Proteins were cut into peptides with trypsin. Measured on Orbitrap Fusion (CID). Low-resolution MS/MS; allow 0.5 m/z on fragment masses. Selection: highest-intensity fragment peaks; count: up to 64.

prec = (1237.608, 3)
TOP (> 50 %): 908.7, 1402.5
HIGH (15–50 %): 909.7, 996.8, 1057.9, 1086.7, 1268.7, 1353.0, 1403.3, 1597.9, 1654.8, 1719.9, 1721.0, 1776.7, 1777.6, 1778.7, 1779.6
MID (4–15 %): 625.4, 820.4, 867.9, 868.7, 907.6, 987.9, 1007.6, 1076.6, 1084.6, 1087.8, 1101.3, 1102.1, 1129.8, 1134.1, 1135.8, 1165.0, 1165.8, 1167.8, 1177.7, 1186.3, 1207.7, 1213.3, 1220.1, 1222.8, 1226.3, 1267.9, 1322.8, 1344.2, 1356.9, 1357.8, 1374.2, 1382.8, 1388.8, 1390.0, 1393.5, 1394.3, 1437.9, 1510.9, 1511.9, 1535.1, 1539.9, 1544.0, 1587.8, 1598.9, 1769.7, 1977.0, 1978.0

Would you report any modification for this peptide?
Affirmative: a TMTpro tag on the N-terminus, carbamidomethylation on C21 and a TMTpro tag on K28.

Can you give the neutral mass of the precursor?
It comes to 3709.802 Da, via (m/z − 1.00728) × 3.

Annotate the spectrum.
y3 +SSK[+304.2071] (625.4), y6 +PSV (908.7), y7 +V (1007.6), y8 +C[+57.0215] (1167.8), y9 +T (1268.7), y10 +N (1382.8), y12 +GA (1510.9), y13 +S (1597.9), y14 2+ +H (867.9), y17 2+ +SGI (996.8), y19 2+ +YD (1135.8), y20 2+ +T (1186.3), y21 2+ +Y (1267.9), y27 2+ (1654.8), b4 (820.4), b6 +QQ (1076.6), b7 +T (1177.7), b11 (1719.9), b14 +SGI (1977.0), b15 2+ +H (1057.9), b16 2+ +S (1101.3), b17 2+ +G (1129.8), b18 2+ +A (1165.0), b21 2+ +NTC[+57.0215] (1353.0), b22 2+ +V (1402.5), b25 2+ +PSV (1544.0), b8-H2O (1322.8), b19-H2O 2+ (1213.3), y6 13C (909.7), y12 13C (1511.9), y13 13C (1598.9), b11 13C (1721.0), b14 13C (1978.0)

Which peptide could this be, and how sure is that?
[+304.2071]-VTEWQQTYTYDSGIHSGANTC[+57.0215]VPSVSSK[+304.2071] - 0.99